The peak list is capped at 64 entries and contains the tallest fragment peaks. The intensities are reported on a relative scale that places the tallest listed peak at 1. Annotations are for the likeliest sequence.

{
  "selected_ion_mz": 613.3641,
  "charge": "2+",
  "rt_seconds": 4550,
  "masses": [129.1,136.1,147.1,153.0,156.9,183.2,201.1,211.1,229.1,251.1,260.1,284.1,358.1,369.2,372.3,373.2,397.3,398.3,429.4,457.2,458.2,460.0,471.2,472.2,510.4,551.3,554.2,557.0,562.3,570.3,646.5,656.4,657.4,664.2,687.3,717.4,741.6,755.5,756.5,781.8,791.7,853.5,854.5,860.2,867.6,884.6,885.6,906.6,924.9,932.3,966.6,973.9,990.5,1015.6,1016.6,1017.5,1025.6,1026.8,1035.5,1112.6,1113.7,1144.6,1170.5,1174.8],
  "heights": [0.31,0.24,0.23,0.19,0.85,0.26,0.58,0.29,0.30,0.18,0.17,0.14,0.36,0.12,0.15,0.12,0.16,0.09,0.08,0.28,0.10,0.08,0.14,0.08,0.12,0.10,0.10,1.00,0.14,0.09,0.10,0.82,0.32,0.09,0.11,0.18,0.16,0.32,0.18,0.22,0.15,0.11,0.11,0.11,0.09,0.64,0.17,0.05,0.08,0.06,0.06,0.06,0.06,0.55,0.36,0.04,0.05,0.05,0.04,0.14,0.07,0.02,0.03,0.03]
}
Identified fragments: y1 (147.1), y2 (260.1), y6 (656.4), y7 (755.5), y8 (884.6), y9 (1015.6), y10 (1112.6), y10^2 (557.0), b2 (211.1), b4 (471.2), b5 (570.3), b8 (853.5), b9 (966.6), y1-H2O (129.1), a2 (183.2), y6 isotope (657.4), y7 isotope (756.5), y8 isotope (885.6), y9 isotope (1016.6), y10 isotope (1113.7)
Ranking:
- LPMEVPSVILK (confidence 99%)
Precursor mass error: -1.3 ppm
Explained intensity: 49%
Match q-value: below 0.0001
From protein: Constitutive coactivator of PPAR-gamma-like protein 2 (Fam120c, Q8C3F2)
Residues: 679-689

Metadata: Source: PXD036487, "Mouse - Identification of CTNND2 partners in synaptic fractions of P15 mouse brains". In terms of species, the sample is from Mus musculus. Recorded for this sample: strain: Swiss; material: brain synaptic membrane fraction; time: postnatal day 15. The sample was digested using trypsin. Mass spectrometer Orbitrap Fusion, fragmentation HCD. Expect fragment mass errors of up to 0.5 m/z.